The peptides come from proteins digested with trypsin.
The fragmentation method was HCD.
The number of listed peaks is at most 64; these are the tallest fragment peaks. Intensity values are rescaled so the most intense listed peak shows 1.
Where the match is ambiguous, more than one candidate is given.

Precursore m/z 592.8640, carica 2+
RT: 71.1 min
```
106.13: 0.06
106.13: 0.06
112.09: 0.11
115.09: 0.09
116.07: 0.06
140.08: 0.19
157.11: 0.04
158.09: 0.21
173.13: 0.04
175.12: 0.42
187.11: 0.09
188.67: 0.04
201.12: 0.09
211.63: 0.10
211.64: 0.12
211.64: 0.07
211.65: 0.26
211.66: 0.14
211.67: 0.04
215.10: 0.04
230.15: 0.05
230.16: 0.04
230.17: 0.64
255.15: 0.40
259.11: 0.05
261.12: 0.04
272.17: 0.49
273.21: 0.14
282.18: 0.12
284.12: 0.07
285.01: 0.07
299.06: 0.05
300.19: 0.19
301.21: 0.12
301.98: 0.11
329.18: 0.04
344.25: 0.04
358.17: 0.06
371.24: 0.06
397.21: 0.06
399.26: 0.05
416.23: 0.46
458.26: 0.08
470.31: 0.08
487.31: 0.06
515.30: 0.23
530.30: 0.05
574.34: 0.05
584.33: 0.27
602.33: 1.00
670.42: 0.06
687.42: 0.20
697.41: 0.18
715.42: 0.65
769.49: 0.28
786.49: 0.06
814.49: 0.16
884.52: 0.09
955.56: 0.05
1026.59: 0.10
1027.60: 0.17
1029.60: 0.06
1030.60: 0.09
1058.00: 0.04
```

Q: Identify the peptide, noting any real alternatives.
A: (+229.16)-ADVSIVVPR (0.99)

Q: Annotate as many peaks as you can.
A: immonium R-NH3 = 112.09, y1-H2O = 157.11, y1-NH3 = 158.09, internal SI-CO = 173.13, y1 = 175.12, internal VS = 187.11, internal SI = 201.12, internal DV = 215.10, whole tag = 230.17, y2-NH3 = 255.15, y2 = 272.17, a1 = 273.21, internal VSI-H2O = 282.18, internal VSI = 300.19, b1 = 301.21, y3 = 371.24, internal VSIV = 399.26, b2 = 416.23, y4 = 470.31, a3 = 487.31, b3 = 515.30, a4 = 574.34, b4-H2O = 584.33, b4 = 602.33, y6 = 670.42, a5 = 687.42, b5-H2O = 697.41, b5 = 715.42, y7 = 769.49, a6 = 786.49, b6 = 814.49, y8 = 884.52

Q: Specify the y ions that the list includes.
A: y1, y2, y3, y4, y6, y7 and y8.